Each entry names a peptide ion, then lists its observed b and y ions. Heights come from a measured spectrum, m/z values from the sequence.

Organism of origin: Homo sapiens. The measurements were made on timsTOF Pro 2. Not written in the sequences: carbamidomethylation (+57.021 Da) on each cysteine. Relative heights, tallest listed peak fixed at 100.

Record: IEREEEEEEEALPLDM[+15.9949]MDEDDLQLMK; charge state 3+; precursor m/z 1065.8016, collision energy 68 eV
243.13 25 b2
278.15 42 y2
374.21 37 y6²⁺
391.24 24 y3
399.24 34 b3
458.21 42 b7²⁺
519.30 37 y4
522.73 50 b8²⁺
528.28 48 b4
587.25 33 b9²⁺
619.28 20 y10²⁺
632.38 44 y5
651.77 64 b10²⁺
657.32 44 b5
687.29 59 b11²⁺
743.83 53 b12²⁺
747.41 49 y6
786.36 21 b6
855.38 100 y14²⁺
862.43 17 y7
911.92 23 y15²⁺
915.41 43 b7
947.44 33 y16²⁺
991.48 32 y8
1044.45 38 b8
1045.45 17 b17²⁺
1106.50 48 y9
1173.49 76 b9
1205.52 29 y20²⁺
1237.54 24 y10
1302.53 25 b10
1373.57 30 b11
1384.58 13 y11
1459.63 5 b24²⁺
1486.65 37 b12
1499.61 27 y12
1612.69 11 y13
1709.74 20 y14
1811.82 14 b15
1822.83 12 y15

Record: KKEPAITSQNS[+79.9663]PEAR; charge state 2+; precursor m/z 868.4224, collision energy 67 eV
175.12 26 y1
246.16 47 y2
257.20 35 b2
386.24 100 b3
472.25 64 y4
554.33 27 b5
667.41 26 b6
753.29 24 y6
881.35 26 y7
968.38 29 y8
983.55 5 b9
1069.43 20 y9
1097.59 21 b10
1182.52 22 y10
1253.55 25 y11
1264.59 17 b11
1350.60 17 y12
1479.65 10 y13
1561.73 9 b14

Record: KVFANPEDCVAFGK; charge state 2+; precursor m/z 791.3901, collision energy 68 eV
351.20 38 y3
422.24 100 y4
446.28 59 b4
560.32 49 b5
681.34 44 y6
1022.46 32 y9
1061.47 47 b9
1160.54 23 b10
1207.54 49 y11
1231.58 39 b11
1354.61 10 y12

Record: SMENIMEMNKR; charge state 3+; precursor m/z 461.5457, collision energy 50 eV
209.13 84 y3²⁺
303.21 100 y2
339.17 54 y5²⁺
417.26 54 y3
462.17 36 b4
548.30 69 y4
575.25 56 b5
677.34 50 y5
808.38 56 y6
921.46 20 y7
1035.51 62 y8

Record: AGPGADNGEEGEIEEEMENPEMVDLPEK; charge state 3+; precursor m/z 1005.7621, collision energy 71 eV
276.16 40 y2
354.18 35 b5
373.21 100 y3
416.22 26 y7²⁺
486.29 45 y4
529.27 40 y9²⁺
583.25 58 b7
601.32 51 y5
640.27 43 b8
700.39 40 y6
769.31 51 b9
780.85 50 y13²⁺
831.43 27 y7
845.37 22 y14²⁺
898.35 26 b10
955.38 6 b11
960.47 10 y8
966.43 17 y16²⁺
1057.52 74 y9
1084.42 24 b12
1171.57 20 y10
1197.50 26 b13
1300.61 26 y11
1326.54 26 b14
1431.65 32 y12
1455.59 22 b15
1560.69 16 y13
1584.63 22 b16
1689.73 5 y14
1715.67 24 b17
1818.78 17 y15
1844.71 24 b18
1958.76 14 b19

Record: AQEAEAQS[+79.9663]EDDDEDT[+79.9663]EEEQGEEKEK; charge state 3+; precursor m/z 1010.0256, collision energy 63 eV
200.10 57 b2
276.16 19 y2
329.15 70 b3
400.18 100 b4
404.25 31 y3
424.21 53 y7²⁺
488.73 60 y8²⁺
529.23 54 b5
533.29 53 y4
553.25 64 y9²⁺
600.26 39 b6
617.78 43 y10²⁺
662.34 38 y5
719.36 70 y6
728.32 71 b7
765.80 44 y12²⁺
830.32 15 y13²⁺
847.42 46 y7
945.34 34 y15²⁺
976.46 37 y8
1024.36 31 b9
1067.38 33 y17²⁺
1105.50 54 y9
1139.39 23 b10
1150.88 35 y18²⁺
1214.91 48 y19²⁺
1234.54 40 y10
1250.43 8 y20²⁺
1254.42 14 b11
1314.95 35 y21²⁺
1350.47 32 y22²⁺
1414.99 38 y23²⁺
1415.56 22 y11
1613.51 23 b14
1794.53 6 b15
1889.68 49 y15
1923.57 31 b16

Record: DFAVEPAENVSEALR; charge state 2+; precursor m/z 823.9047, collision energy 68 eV
263.10 62 b2
433.21 100 b4
562.25 33 b5
988.51 14 y9
1085.56 32 y10
1214.60 27 y11

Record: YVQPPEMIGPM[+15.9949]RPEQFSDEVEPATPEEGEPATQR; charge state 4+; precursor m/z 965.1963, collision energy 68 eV
263.14 29 b2
286.66 19 y5²⁺
303.18 8 y2
391.20 33 b3
404.23 31 y3
475.26 9 y4
488.25 8 b4
557.26 49 y10²⁺
572.32 100 y5
585.30 12 b5
607.79 22 y11²⁺
643.30 18 y12²⁺
691.83 13 y13²⁺
701.36 13 y6
708.34 5 b12²⁺
714.35 9 b6
756.35 13 y14²⁺
758.38 49 y7
821.39 7 b14²⁺
845.39 5 b7
870.41 11 y16²⁺
885.42 11 b15²⁺
887.42 52 y8
958.47 15 b8
971.44 13 y18²⁺
1002.47 5 b17²⁺
1015.49 10 b9
1016.46 10 y9
1044.97 14 y19²⁺
1113.52 50 y10
1124.51 10 b19²⁺
1173.52 9 y21²⁺
1174.04 11 b20²⁺
1214.56 26 y11
1238.56 14 b21²⁺
1285.60 10 y12
1373.13 14 b24²⁺
1373.62 17 y24²⁺
1382.65 24 y13
1415.68 11 b12
1450.65 13 y26²⁺
1511.70 6 y14
1572.72 6 y28²⁺
1685.76 8 y30²⁺
1769.83 14 b15

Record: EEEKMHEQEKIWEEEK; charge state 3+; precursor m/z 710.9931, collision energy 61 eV
259.09 75 b2
276.16 85 y2
388.14 64 b3
405.20 54 y3
417.21 64 y6²⁺
481.25 100 y7²⁺
516.23 51 b4
706.33 57 b11²⁺
961.50 54 y7
1001.46 49 y15²⁺
1090.54 69 y8

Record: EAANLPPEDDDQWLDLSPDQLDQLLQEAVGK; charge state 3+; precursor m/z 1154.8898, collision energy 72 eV
204.13 78 y2
252.14 40 y5²⁺
272.12 56 b3
303.20 70 y3
316.17 17 y6²⁺
374.24 34 y4
386.17 47 b4
499.25 98 b5
503.28 46 y5
596.30 44 b6
631.34 53 y6
693.36 7 b7
744.43 47 y7
777.41 88 y14²⁺
820.93 88 y15²⁺
822.40 14 b8
857.51 76 y8
934.98 23 y17²⁺
937.43 18 b9
985.57 7 y9
991.53 100 y18²⁺
1100.59 45 y10
1167.48 30 b11
1213.68 56 y11
1295.54 7 b12
1341.74 34 y12
1456.76 22 y13
1481.62 18 b13
1482.71 75 y26²⁺
1539.25 17 y27²⁺
1553.82 35 y14
1594.70 29 b14
1596.27 56 y28²⁺
1640.85 8 y15
1709.73 33 b15
1753.93 27 y16
1822.81 26 b16
1868.96 9 y17
1909.84 17 b17